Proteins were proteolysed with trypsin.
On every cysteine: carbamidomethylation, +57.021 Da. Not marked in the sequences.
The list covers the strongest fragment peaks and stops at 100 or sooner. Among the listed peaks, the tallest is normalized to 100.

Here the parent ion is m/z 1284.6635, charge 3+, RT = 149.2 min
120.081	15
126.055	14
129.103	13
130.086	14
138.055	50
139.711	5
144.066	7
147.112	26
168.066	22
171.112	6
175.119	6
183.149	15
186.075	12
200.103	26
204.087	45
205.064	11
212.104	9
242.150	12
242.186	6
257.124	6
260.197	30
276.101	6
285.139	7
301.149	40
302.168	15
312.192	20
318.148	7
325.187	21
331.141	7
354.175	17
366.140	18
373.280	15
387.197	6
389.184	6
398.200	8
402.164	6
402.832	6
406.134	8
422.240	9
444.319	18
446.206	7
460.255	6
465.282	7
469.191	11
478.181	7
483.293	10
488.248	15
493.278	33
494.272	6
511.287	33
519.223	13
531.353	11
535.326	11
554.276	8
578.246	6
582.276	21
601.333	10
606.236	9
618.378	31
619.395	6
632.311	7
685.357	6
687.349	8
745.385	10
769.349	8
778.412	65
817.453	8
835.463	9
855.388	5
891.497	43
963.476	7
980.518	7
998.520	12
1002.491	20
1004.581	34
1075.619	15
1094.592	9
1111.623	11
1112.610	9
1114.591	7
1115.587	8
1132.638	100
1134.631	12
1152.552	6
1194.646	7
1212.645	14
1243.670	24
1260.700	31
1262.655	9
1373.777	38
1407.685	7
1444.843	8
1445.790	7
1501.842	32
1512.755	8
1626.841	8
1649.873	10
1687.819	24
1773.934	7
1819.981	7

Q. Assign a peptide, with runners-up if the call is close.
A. AQTPIPNLYLTGQDIFTCGLM(ox)GALQGALLCSSAILK
Conf.: very strong
Could also be: none

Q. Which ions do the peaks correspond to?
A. 120.081 immonium F | 129.103 y1-H2O | 130.086 y1-NH3 | 147.112 y1 | 171.112 internal GL | 200.103 b2 | 205.064 internal M(ox)G | 212.104 internal PN | 242.150 internal LQ | 242.186 y2-H2O | 257.124 internal QGA | 260.197 y2 | 276.101 internal M(ox)GA | 301.149 b3 | 312.192 internal TPI | 318.148 internal GLM(ox) | 325.187 internal IPN | 331.141 internal CGL | 373.280 y3 | 389.184 internal LM(ox)GA | 398.200 b4 | 402.164 internal TGQD | 422.240 internal PIPN | 444.319 y4 | 478.181 internal CGLM(ox) | 483.293 a5 | 488.248 internal PNLY | 493.278 b5-H2O | 494.272 y9-NH3++ | 511.287 b5 | 531.353 y5 | 535.326 internal PIPNL | 601.333 internal PNLYL | 618.378 y6 | 778.412 y7 | 817.453 b8-H2O | 835.463 b8 | 891.497 y8 | 980.518 b9-H2O | 998.520 b9 | 1004.581 y9 | 1075.619 y10 | 1094.592 b10-NH3 | 1111.623 b10 | 1132.638 y11 | 1194.646 b11-H2O | 1212.645 b11 | 1243.670 y12-NH3 | 1260.700 y12 | 1373.777 y13 | 1501.842 y15 | 1512.755 b14

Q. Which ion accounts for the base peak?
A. m/z 1132.638 is assigned as y11, that is, the last 11 residues (GALLCSSAILK), charge 1+.

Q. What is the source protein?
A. All-trans-retinol 13,14-reductase (Retsat, Q64FW2), residues 553 to 588.